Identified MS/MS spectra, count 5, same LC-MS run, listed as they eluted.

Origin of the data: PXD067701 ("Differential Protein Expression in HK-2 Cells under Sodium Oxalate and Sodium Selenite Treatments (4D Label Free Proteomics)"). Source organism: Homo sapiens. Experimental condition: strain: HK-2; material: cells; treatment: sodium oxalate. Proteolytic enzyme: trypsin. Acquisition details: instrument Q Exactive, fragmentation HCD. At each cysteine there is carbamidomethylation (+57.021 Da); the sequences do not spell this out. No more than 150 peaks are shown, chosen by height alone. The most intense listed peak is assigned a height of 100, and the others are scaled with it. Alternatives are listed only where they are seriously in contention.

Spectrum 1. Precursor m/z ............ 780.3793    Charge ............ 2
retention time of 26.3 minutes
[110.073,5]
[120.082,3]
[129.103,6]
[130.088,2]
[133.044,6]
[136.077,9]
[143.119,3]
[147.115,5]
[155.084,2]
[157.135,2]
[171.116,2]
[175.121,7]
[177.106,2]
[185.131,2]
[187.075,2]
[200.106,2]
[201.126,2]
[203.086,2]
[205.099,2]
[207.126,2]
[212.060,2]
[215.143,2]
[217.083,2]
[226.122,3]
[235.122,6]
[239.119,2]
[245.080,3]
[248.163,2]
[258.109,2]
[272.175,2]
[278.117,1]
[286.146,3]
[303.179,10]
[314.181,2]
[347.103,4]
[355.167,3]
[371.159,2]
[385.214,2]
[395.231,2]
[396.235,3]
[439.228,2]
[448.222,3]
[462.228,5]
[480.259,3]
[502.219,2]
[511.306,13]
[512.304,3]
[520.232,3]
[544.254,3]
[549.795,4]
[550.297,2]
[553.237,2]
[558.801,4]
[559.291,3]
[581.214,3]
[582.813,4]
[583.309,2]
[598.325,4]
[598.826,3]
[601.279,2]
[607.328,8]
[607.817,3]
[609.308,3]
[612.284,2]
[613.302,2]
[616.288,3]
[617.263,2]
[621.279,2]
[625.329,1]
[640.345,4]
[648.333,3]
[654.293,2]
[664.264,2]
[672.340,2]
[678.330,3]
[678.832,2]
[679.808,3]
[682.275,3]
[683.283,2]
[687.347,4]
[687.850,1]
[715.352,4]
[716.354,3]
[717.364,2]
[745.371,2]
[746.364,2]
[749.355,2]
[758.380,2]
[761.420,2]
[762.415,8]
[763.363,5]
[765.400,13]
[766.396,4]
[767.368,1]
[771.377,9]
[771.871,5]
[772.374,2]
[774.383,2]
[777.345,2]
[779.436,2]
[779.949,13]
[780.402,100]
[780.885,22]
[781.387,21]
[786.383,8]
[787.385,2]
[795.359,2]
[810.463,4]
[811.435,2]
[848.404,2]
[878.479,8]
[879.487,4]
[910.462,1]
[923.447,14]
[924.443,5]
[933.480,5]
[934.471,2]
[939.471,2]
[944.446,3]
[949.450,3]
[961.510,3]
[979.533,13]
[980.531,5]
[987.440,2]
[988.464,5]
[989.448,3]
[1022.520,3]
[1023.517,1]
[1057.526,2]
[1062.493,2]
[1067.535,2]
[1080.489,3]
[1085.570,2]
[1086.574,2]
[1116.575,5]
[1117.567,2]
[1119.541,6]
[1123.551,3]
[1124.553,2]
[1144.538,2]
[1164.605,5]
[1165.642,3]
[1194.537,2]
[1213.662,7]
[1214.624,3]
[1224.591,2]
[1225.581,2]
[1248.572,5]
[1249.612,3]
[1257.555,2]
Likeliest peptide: ADCPHTIGVEFGTR [0.99]
Explained intensity: 24%
Order not shown by the fragments: A1-D2, G8-V9, F11-T13
Fragment matches:
110.073: immonium H
120.082: immonium F
133.044: immonium C(cam)
175.121: y1
187.075: b2
286.146: internal GVE
347.103: b3
480.259: y4
549.795: y10-H2O^2
550.297: y10-H2O^2+i
558.801: y10^2
581.214: b5
598.325: y11-H2O^2
598.826: y11-H2O^2+i
607.328: y11^2
609.308: y5
664.264: b6-H2O
678.330: y12-H2O^2
678.832: y12-H2O^2+i
682.275: b6
683.283: b6+i
687.347: y12^2
687.850: y12^2+i
765.400: y7
766.396: y7+i
771.377: prec-H2O^2
777.345: b7-H2O
795.359: b7
878.479: y8
879.487: y8+i
961.510: y9-H2O
979.533: y9
980.531: y9+i
1062.493: b10-H2O
1080.489: b10
1116.575: y10
1213.662: y11

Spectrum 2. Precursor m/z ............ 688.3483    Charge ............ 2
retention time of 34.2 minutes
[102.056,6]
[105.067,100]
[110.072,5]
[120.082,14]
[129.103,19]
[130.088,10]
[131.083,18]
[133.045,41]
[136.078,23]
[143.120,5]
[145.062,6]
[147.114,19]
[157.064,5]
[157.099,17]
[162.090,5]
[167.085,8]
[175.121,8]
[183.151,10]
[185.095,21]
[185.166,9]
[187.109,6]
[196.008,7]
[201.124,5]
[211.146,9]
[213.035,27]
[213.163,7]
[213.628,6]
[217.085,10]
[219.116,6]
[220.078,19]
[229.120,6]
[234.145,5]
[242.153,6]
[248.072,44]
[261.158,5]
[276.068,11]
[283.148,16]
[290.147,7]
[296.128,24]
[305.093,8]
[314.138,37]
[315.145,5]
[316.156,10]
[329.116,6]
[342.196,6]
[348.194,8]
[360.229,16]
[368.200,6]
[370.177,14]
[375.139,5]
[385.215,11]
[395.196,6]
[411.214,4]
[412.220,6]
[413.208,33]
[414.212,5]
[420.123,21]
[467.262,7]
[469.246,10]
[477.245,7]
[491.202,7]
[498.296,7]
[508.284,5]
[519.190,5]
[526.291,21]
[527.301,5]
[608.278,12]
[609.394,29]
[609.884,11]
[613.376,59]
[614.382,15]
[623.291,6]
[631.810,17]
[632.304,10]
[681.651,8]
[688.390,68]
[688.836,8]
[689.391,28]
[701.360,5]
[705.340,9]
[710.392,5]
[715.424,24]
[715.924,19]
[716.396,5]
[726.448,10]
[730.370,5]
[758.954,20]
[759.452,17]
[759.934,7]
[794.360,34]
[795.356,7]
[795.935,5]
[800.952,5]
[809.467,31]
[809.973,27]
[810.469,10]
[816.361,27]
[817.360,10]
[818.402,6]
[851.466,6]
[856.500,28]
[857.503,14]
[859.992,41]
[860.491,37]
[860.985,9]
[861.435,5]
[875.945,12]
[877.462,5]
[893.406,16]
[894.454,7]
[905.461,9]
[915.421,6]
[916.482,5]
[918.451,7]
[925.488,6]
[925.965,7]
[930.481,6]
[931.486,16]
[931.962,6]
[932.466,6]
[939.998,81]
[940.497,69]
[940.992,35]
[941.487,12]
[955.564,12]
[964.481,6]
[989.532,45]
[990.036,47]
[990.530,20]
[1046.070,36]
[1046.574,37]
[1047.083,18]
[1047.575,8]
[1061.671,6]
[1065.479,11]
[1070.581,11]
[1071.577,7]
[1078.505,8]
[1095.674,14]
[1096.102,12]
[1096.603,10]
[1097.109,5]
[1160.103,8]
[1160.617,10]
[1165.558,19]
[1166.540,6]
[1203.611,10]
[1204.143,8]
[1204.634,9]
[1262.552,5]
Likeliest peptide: LPSNAVWMENSK [0.90]
Explained intensity: 10%
Order not shown by the fragments: M8-E9
Fragment matches:
102.056: immonium E
129.103: y1-H2O
130.088: y1-NH3
147.114: y1
183.151: a2
211.146: b2
234.145: y2
348.194: y3
395.196: b4-NH3
412.220: b4
608.278: y5
623.291: y11-NH3^2
631.810: y11^2
794.360: y6
795.356: y6+i
893.406: y7
964.481: y8
1078.505: y9
1165.558: y10

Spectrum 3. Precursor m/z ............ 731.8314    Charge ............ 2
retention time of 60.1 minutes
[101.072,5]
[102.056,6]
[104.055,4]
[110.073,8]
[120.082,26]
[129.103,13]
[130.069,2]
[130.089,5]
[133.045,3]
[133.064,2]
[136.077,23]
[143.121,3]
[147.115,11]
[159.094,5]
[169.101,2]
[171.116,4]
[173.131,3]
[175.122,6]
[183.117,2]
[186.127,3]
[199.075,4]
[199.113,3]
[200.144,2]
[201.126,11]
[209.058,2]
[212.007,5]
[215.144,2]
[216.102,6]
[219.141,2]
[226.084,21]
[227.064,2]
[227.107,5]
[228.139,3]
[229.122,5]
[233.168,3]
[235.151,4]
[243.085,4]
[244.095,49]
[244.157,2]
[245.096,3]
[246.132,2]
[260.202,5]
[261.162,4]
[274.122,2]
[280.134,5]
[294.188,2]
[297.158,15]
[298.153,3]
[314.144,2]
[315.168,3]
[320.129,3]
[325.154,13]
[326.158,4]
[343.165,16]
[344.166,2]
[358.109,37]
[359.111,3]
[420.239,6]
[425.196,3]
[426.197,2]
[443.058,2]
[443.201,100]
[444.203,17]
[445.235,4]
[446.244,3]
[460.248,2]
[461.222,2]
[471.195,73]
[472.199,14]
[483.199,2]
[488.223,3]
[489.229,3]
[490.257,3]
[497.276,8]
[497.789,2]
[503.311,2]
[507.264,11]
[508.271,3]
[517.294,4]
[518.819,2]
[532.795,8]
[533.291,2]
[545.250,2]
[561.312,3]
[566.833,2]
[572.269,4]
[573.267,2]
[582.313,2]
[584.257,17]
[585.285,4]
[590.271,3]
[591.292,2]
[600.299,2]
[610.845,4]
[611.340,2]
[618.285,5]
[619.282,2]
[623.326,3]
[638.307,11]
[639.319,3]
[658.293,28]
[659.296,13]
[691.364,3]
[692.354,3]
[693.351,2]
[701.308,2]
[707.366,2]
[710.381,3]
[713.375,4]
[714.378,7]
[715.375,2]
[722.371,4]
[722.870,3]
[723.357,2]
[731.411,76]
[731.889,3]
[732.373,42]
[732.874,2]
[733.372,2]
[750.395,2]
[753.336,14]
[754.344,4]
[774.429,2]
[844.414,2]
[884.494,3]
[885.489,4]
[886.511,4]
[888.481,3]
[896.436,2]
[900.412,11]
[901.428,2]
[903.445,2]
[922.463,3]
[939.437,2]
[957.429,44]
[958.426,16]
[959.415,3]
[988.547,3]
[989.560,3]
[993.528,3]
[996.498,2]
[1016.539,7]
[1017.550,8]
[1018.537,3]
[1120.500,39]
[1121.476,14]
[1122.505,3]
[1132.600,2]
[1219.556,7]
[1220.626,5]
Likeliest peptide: ENVYGFDMSCIK [0.99]
Explained intensity: 32%
Order not shown by the fragments: E1-N2, S9-C10
Fragment matches:
102.056: a1
104.055: immonium M
120.082: immonium F
129.103: y1-H2O
130.089: y1-NH3
133.045: immonium C(cam)
136.077: immonium Y
147.115: y1
216.102: a2
226.084: b2-H2O
244.095: b2
245.096: b2+i
260.202: y2
315.168: a3
320.129: internal GFD
325.154: b3-H2O
326.158: b3-H2O+i
343.165: b3
344.166: b3+i
488.223: b4-H2O
507.264: y4
508.271: y4+i
638.307: y5
753.336: y6
754.344: y6+i
900.412: y7
957.429: y8
958.426: y8+i
1120.500: y9
1219.556: y10

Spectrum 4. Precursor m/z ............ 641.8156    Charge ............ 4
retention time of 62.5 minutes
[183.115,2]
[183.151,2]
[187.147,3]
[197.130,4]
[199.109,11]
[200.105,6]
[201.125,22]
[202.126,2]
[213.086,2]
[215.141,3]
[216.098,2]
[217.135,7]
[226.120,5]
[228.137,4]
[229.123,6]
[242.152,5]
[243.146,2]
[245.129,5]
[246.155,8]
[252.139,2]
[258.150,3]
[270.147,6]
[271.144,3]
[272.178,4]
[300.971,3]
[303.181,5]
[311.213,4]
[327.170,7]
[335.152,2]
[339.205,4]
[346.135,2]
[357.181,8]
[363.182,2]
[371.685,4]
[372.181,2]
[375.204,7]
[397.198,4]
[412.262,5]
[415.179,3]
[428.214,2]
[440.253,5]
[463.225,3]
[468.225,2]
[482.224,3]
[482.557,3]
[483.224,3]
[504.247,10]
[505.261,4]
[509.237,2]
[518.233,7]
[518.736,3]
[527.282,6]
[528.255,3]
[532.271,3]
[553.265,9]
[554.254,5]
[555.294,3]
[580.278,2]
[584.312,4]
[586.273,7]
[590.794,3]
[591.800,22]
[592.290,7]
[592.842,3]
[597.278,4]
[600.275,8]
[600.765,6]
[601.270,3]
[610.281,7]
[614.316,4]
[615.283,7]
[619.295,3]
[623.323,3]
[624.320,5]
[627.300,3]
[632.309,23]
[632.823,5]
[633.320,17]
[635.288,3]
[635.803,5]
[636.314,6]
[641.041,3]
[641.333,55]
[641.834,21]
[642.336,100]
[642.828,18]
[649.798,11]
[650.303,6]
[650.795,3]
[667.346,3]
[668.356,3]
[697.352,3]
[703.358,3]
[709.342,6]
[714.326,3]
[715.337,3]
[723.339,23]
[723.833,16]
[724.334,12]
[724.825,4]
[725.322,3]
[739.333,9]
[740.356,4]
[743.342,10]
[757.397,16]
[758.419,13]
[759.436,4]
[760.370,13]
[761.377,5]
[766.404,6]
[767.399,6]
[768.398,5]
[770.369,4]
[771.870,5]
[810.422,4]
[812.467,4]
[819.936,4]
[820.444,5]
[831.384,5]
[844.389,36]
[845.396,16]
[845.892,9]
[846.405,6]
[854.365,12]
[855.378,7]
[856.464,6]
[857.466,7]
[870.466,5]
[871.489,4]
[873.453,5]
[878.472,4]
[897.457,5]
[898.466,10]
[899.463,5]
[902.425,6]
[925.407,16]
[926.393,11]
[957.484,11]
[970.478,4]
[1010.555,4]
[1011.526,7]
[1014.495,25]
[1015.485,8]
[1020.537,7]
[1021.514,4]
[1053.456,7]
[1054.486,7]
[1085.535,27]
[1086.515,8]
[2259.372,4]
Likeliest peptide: KITDCFHCHVFPFLQQEEAR picked at isotope +2 [0.90]
Explained intensity: 19%
Order not shown by the fragments: K1-H7, C8-H9, A19-R20
Fragment matches:
246.155: y2
371.685: y6-H2O^2
372.181: y6-NH3^2
375.204: y3
440.253: b4-H2O
504.247: y4
600.275: b9^2
615.283: y5-NH3
624.320: y10-NH3^2
632.309: y5
632.823: y10^2
633.320: y10^2+i
649.798: b10^2
650.303: b10^2+i
714.326: b11-H2O^2
723.339: b11^2
743.342: y6-NH3
760.370: y6
761.377: y6+i
771.870: b12^2
873.453: y7
902.425: b7
1020.537: y8
1085.535: b17-H2O^2

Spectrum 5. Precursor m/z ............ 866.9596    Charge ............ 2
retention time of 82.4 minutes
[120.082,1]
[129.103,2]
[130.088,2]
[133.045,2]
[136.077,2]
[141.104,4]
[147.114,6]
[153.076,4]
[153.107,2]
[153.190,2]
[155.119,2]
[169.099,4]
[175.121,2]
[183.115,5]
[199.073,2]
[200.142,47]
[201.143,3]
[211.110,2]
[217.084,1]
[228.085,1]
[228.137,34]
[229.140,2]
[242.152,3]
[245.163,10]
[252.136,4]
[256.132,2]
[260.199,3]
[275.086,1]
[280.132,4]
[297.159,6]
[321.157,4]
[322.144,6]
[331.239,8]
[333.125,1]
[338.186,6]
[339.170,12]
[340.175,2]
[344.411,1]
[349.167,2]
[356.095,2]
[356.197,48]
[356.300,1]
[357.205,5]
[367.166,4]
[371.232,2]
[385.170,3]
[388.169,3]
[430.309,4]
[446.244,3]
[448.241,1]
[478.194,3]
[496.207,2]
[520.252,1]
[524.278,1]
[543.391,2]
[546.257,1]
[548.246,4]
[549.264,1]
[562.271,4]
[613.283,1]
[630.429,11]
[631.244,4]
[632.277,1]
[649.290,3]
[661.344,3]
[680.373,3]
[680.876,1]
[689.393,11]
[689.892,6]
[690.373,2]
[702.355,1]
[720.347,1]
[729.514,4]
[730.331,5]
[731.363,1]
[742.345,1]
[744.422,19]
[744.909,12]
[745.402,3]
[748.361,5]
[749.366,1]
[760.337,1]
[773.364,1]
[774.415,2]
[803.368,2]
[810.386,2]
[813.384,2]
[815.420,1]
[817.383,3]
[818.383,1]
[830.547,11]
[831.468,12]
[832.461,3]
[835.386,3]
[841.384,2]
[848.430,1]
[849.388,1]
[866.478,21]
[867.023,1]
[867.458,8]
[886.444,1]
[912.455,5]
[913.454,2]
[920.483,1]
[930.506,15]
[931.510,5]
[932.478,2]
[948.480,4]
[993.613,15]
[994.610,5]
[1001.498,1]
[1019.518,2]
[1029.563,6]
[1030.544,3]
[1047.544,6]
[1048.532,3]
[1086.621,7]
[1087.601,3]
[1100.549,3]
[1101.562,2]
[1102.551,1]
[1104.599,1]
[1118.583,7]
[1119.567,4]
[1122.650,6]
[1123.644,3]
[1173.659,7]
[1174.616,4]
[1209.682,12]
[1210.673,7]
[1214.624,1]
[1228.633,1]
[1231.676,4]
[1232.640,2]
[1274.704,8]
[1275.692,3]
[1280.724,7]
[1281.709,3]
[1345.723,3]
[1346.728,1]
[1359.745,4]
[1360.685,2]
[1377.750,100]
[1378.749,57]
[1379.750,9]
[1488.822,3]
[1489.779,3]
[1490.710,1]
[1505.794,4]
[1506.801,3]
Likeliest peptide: INCATSGVVGLVNCLR [0.99]
Explained intensity: 20%
Order not shown by the fragments: I1-N2, G7-V8, C14-L15
Fragment matches:
133.045: immonium C(cam)
175.121: y1
200.142: a2
201.143: a2+i
211.110: b2-NH3
228.137: b2
229.140: b2+i
333.125: internal CAT
388.169: b3
448.241: y3
562.271: y4
661.344: y5
774.415: y6
803.368: b8
831.468: y7
930.506: y8
931.510: y8+i
1086.621: y10
1173.659: y11
1274.704: y12
1345.723: y13
1346.728: y13+i